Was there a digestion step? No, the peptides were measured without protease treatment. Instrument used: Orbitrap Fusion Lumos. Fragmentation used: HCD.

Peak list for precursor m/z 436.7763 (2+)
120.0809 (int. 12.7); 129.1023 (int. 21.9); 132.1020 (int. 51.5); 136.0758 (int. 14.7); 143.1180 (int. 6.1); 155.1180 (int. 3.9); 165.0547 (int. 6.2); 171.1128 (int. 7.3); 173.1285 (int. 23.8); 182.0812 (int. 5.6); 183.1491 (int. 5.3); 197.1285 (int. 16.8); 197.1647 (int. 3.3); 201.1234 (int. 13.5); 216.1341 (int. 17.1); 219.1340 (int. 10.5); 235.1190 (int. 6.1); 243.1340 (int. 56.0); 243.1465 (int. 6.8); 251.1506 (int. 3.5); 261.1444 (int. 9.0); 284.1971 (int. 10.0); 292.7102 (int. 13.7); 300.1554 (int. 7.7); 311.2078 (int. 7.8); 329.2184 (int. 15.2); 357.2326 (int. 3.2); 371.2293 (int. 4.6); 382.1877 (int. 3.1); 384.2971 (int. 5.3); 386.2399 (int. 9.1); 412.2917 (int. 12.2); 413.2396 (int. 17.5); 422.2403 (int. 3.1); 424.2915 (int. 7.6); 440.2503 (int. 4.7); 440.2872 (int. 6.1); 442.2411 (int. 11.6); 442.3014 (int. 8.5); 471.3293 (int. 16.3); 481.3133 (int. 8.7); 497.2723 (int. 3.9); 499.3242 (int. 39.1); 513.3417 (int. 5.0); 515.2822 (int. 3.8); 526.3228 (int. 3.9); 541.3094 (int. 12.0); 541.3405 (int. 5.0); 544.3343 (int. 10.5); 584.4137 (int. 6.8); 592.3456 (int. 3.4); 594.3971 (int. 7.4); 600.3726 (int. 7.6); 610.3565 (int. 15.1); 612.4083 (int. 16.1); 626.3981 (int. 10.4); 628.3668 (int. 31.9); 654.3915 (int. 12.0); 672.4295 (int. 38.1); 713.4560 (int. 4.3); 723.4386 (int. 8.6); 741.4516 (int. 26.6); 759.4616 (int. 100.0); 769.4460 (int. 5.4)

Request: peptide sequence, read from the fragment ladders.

Converting the precursor at m/z 436.7763 (2+) to neutral mass gives 871.538 Da.

y series from the C-terminal end, starting value H2O + H+ (19.018):
y1 132.1020: +113.0842 = L/I
y2 261.1444: +129.0424 = E
y ion 544.3343: +283.1899 = a gap, left open
y ion 672.4295: +128.0952 = K
y ion 759.4616: +87.0321 = S
Final y -> MH+: 113.08 = L/I

Starting from a proton (1.007), the b series reads from the N-terminus:
b2 201.1234: +200.1161 = possibly L/I + S, or T + V (order not shown)
b3 329.2184: +128.0950 = K
b4 442.3014: +113.0830 = L/I
b5 499.3242: +57.0228 = G
b6 612.4083: +113.0841 = L/I
b7 741.4516: +129.0433 = E
From the final b ion to the full peptide (MH+, water subtracted): 113.08 = L/I

Peptide: LSKIGIEL | calculated mass: 871.538 Da. The masses do not tell L from I, so that choice is not read from the ladders.

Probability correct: 90%
Competing matches: LSKLGLEL (10%)
Peak labels under the best match:
y1	132.10
int IG-CO	143.12
int IG	171.11
a2	173.13
b2	201.12
int SK	216.13
y2-H2O	243.13
y2	261.14
int IGI	284.20
int GIE	300.16
b3-H2O	311.21
b3	329.22
b7++	371.23
int SKIG	386.24
int KIGI	412.29
y4-H2O	413.24
b4-H2O	424.29
b4	442.30
a5	471.33
b5-H2O	481.31
b5	499.32
y5-H2O	526.32
y5	544.33
a6	584.41
b6-H2O	594.40
b6	612.41
y6	672.43
a7	713.46
b7-H2O	723.44
b7	741.45
y7	759.46